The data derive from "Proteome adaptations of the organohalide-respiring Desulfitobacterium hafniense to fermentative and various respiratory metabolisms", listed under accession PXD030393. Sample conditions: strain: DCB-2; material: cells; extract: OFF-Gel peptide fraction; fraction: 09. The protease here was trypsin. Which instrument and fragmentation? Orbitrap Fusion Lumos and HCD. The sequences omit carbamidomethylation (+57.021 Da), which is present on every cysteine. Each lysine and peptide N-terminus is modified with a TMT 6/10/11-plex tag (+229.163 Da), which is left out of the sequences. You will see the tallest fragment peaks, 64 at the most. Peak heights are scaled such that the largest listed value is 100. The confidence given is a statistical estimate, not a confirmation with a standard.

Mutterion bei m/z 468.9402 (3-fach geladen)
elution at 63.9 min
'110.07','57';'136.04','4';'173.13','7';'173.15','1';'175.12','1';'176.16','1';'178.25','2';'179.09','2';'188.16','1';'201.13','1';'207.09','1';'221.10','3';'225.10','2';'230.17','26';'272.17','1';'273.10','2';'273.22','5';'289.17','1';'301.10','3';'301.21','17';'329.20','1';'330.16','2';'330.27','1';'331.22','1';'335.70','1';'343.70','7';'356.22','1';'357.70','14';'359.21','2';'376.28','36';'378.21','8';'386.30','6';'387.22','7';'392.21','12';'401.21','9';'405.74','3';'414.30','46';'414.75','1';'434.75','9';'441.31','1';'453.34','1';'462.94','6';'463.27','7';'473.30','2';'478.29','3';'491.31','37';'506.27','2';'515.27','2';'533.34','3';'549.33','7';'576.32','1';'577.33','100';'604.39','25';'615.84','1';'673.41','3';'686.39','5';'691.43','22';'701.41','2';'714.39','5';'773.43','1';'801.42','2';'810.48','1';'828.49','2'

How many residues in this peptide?
A total of 8 residues.

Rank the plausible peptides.
ALM[Dioxidation]HSLDK
Posterior probability: 90%

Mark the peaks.
577.33 → b3
110.07 → immonium H
414.30 → b2
491.31 → y2
376.28 → y1
230.17 → intact tag
604.39 → y3
691.43 → y4
301.21 → b1
357.70 → b4^2
392.21 → b5-18^2
401.21 → b5^2
463.27 → prec-18^3 M+1
549.33 → a3
173.13 → SL-28 internal
386.30 → a2
462.94 → prec-18^3
273.22 → a1
686.39 → a4
714.39 → b4
673.41 → y4-18
301.10 → M[Dioxidation]H internal
405.74 → y5-18^2
225.10 → HS internal
506.27 → b7-18^2
473.30 → y2-18
273.10 → M[Dioxidation]H-28 internal
801.42 → b5
828.49 → y5
515.27 → b7^2
414.75 → y5^2
810.48 → y5-18
201.13 → SL internal
207.09 → HS-18 internal
773.43 → a5

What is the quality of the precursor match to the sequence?
Theoretical m/z = 468.9356, thus error = +9.9 ppm.

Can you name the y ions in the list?
y1, y2, y3, y4 and y5.